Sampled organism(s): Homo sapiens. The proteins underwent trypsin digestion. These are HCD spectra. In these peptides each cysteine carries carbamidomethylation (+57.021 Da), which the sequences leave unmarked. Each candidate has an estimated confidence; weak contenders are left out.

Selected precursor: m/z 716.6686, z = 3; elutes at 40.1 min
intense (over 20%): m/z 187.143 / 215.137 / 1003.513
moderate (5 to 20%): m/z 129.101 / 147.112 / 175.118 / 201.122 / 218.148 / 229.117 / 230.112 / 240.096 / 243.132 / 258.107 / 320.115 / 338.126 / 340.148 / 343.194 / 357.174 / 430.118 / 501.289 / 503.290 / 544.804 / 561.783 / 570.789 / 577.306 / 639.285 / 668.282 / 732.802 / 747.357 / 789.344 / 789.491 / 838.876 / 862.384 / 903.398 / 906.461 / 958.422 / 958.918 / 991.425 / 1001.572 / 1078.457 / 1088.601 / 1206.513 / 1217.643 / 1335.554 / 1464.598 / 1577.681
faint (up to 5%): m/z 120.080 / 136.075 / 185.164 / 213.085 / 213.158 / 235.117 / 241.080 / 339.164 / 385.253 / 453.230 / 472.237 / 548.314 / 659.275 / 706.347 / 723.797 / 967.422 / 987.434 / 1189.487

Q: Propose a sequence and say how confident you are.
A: TIQEVLEEQSEDEDREAK 99%

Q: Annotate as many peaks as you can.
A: a2 at 187.143; b2 at 215.137; y9 at 1078.457; int(QE) at 258.107; y1-H2O at 129.101; y13++ at 789.344; y11 at 1335.554; int(QEV) at 357.174; y12 at 1464.598; y16-NH3++ at 958.918; y12++ at 732.802; y6 at 747.357; int(LE) at 243.132; y4 at 503.290; y1 at 147.112; y7 at 862.384; int(QE-CO) at 230.112; y13 at 1577.681; y11++ at 668.282; y10 at 1206.513; int(QE-H2O) at 240.096; y14++ at 838.876; y16-H2O++ at 958.422; y8 at 991.425; y2 at 218.148; y2-NH3 at 201.122; int(EV) at 229.117; b3 at 343.194; y15++ at 903.398; int(QEV-H2O) at 339.164; y16++ at 967.422; int(VL-CO) at 185.164; y12-H2O++ at 723.797; y11-H2O++ at 659.275; y10-NH3 at 1189.487; b4 at 472.237; int(VL) at 213.158

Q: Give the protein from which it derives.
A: DNA ligase 1 (LIG1, P18858), residues 132 to 149.

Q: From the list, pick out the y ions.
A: y1, y2, y4, y6, y7, y8, y9, y10, y11, y12, y13, y14, y15 and y16.

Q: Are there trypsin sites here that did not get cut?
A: Missed cleavage count: 1; located after R15.

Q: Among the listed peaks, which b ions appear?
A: b2, b3 and b4.